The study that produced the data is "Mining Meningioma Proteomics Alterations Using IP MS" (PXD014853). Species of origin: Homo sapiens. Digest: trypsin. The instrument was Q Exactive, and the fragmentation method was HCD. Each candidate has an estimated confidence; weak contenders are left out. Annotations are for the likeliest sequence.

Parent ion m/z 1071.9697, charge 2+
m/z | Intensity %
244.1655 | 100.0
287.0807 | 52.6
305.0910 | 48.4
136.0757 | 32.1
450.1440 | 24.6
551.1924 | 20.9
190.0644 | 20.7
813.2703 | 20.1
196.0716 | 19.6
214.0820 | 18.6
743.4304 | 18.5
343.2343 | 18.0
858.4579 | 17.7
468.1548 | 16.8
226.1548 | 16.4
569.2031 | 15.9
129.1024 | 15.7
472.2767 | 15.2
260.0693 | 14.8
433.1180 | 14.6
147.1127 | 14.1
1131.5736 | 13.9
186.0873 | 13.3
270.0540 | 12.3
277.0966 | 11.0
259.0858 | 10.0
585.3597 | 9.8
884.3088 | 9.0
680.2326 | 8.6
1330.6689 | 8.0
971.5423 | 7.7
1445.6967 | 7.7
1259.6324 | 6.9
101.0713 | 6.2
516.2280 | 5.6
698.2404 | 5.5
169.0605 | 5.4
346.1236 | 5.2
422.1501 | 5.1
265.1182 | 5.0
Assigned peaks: {"147.1127": "y(1) +K", "244.1655": "y(2) +P", "343.2343": "y(3) +V", "472.2767": "y(4) +E", "585.3597": "y(5) +I", "743.4304": "y(7) +GT", "858.4579": "y(8) +D", "971.5423": "y(9) +I", "1131.5736": "y(10) +C(cam)", "1259.6324": "y(11) +Q", "1330.6689": "y(12) +A", "1445.6967": "y(13) +D", "305.0910": "b(2) +(cam)-C(cam)S", "468.1548": "b(3) +Y", "569.2031": "b(4) +T", "698.2404": "b(5) +E", "813.2703": "b(6) +D", "884.3088": "b(7) +A", "129.1024": "y(1)-H2O", "226.1548": "y(2)-H2O", "287.0807": "b(2)-H2O", "450.1440": "b(3)-H2O", "551.1924": "b(4)-H2O", "680.2326": "b(5)-H2O", "190.0644": "a(1)", "277.0966": "a(2)", "265.1182": "int YT", "346.1236": "int TED", "101.0713": "imm. Q", "136.0757": "imm. Y"}
Top hit: (cam)-C(cam)SYTEDAQC(cam)IDGTIEVPK (confidence 75%); alternatively other (confidence 25%)